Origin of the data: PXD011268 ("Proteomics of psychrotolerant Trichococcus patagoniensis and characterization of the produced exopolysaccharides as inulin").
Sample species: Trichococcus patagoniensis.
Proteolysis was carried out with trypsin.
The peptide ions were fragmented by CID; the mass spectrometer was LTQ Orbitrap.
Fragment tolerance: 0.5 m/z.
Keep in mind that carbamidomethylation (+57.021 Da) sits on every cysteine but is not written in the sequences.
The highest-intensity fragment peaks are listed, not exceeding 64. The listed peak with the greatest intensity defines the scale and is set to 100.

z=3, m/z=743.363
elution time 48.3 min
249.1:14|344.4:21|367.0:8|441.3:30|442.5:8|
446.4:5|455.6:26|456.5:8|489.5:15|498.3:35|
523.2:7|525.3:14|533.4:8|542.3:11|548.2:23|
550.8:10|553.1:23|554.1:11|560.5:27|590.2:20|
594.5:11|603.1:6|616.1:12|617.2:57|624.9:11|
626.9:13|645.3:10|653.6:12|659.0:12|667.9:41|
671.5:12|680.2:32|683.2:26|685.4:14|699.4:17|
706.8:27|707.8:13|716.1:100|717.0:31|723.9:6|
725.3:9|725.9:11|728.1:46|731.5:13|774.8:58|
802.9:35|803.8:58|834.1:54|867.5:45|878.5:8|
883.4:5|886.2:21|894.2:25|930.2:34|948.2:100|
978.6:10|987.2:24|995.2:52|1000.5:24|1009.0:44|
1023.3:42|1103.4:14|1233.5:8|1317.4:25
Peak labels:
* 498.3 = b(8)^2+
* 553.1 = b(5)-NH3
* 554.1 = b(5)-NH3 iso1
* 603.1 = b(10)^2+
* 617.2 = y(11)^2+
* 667.9 = b(11)^2+
* 680.2 = y(6)
* 716.1 = b(12)-H2O^2+
* 725.3 = b(12)^2+
* 774.8 = b(13)^2+
* 878.5 = y(15)^2+
* 894.2 = y(8)
* 948.2 = b(16)^2+
* 995.2 = b(8)
* 1023.3 = y(9)
* 1233.5 = y(11)
* 1317.4 = b(11)-NH3
Putative peptide: QTDKPFMM(ox)PIEDVFSITGR
P(correct): 65%
Alternative assignments: QTDKPFM(ox)MPIEDVFSITGR 35%
The fragments leave the site open.
Protein: Elongation factor Tu (tuf, A0A2T5IP87) | Location: 206-224 | Species: Trichococcus patagoniensis